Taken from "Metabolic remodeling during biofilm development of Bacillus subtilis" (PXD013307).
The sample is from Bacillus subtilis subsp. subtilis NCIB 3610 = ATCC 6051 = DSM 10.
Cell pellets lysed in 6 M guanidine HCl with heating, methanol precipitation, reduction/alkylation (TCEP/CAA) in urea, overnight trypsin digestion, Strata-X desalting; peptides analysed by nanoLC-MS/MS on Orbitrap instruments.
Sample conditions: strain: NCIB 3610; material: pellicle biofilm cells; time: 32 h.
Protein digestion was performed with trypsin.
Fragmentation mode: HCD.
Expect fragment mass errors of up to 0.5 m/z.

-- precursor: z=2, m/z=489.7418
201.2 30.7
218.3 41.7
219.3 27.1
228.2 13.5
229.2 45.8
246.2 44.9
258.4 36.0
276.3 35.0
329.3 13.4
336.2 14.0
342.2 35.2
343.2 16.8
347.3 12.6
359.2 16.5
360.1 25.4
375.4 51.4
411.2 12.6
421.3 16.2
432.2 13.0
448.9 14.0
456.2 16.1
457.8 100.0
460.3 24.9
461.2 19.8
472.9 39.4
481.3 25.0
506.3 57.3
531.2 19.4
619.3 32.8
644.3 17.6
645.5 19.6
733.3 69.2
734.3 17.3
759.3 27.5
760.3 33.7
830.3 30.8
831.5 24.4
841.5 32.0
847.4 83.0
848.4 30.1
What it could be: {"MNNLMVEK": "99%"}
Modifications: none
Chemical formula: C40H71N11O13S2
Monoisotopic mass: 977.4674 Da
Explained intensity: 45%
Protein: D-aminopeptidase (dppA, P26902)
Location: 63-70
Fragment matches:
a2: 218.3
b2-H2O: 228.2
b2: 246.2
y2: 276.3
b3-H2O: 342.2
b3: 360.1
y3: 375.4
b4-NH3: 456.2
y4: 506.3
y5: 619.3
y6: 733.3
y6 isotope: 734.3
y7: 847.4
y7 isotope: 848.4